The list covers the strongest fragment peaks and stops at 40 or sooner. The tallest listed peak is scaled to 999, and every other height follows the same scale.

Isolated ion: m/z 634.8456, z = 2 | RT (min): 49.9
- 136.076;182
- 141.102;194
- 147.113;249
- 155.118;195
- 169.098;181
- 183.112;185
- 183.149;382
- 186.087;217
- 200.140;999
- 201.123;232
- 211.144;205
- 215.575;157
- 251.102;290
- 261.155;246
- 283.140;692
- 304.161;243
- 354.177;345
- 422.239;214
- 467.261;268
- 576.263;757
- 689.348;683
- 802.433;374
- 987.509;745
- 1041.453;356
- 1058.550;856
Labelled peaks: y1 at 147.113; y2 at 261.155; y5 at 576.263; y6 at 689.348; y7 at 802.433; y9 at 987.509; y10 at 1058.550; b2 at 211.144; b5 at 467.261; a2 at 183.149; int. PA-CO at 141.102; int. PA at 169.098; int. AN at 186.087; int. PAN at 283.140; int. PANA at 354.177
Putative peptide: LPANALLGEENK
ID confidence: secure
Other possibilities: n/a
Monoisotopic mass: 1267.6772 Da; Mass error: -0.4 ppm; Protein's organism: Mus musculus; Precursor neutral mass: 1267.677 Da

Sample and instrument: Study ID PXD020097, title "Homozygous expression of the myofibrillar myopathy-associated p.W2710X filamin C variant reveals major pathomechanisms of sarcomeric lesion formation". Sample: Mus musculus. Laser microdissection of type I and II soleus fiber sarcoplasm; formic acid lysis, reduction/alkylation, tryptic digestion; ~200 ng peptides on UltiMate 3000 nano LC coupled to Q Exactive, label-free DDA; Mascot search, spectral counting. The sample: material: soleus muscle fiber sarcoplasm, laser-microdissected; extract: tryptic digest. Proteins were digested with trypsin. Instrument used: Q Exactive.